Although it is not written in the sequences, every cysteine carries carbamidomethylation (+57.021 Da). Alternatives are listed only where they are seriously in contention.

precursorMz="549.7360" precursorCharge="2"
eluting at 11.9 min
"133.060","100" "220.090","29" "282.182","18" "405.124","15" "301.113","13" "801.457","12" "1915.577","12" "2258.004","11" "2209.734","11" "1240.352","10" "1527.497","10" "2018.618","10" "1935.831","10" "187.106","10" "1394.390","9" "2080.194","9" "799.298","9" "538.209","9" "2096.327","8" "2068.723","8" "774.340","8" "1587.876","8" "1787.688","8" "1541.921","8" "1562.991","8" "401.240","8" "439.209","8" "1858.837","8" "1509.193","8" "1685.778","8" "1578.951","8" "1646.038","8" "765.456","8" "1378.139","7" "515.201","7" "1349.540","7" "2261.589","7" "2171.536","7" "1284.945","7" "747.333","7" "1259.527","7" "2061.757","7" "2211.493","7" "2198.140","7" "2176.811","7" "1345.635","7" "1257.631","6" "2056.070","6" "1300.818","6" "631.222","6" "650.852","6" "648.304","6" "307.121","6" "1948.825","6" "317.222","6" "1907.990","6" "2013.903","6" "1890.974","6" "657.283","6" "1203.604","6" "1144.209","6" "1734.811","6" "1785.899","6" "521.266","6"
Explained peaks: y1 +N = 133.060; y2 +S = 220.090; y3 +S = 307.121; y6 +SGS = 538.209; y8 +TC = 799.298; b2 +VS = 187.106; b4 +IT = 401.240; b6 +CS = 648.304; b3-H2O = 282.182; b8-H2O = 774.340
Proposed sequence: VSITCSGSSSN
Match probability: 0.99
Molecular formula: C41H71N13O20S
Monoisotopic mass: 1097.4659 Da
Intensity explained: 32%
Bond coverage: 8 of 10
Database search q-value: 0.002
Specificity: one end was not made by the enzyme
Order not fixed by the main ion series: V1-S2, G7-S8

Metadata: Proteins were cut into peptides with trypsin. Spectra from TripleTOF 6600.